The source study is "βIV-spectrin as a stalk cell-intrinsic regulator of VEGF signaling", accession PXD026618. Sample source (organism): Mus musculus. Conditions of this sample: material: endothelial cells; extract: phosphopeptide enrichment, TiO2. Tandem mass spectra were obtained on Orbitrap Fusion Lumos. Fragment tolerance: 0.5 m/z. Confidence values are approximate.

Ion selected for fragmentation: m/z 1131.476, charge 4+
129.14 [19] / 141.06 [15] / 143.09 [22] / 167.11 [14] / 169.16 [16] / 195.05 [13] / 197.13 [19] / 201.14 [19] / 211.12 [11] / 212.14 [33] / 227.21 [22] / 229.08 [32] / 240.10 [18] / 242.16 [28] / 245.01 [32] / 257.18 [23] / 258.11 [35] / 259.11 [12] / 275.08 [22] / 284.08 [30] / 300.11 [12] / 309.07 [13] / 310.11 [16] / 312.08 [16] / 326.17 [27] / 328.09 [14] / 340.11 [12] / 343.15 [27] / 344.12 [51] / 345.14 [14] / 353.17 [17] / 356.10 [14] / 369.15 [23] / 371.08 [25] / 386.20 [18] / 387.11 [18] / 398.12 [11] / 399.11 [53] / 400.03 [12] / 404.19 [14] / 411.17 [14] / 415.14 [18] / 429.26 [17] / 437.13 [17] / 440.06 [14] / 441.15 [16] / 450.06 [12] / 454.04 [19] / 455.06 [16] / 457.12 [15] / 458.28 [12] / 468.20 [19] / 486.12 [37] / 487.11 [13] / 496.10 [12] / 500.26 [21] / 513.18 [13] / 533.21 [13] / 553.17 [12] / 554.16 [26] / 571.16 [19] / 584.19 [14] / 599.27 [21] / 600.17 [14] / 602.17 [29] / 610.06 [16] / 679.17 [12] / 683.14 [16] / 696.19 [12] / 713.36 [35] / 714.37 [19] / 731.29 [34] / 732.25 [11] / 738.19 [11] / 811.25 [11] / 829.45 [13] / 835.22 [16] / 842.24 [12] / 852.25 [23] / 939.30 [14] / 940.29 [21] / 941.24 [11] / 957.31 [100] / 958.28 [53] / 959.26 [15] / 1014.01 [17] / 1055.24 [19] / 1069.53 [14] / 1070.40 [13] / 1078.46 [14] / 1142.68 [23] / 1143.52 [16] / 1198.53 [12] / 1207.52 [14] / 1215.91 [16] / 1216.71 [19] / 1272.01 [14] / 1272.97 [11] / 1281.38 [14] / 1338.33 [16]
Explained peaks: none made
Peptide candidates: unknown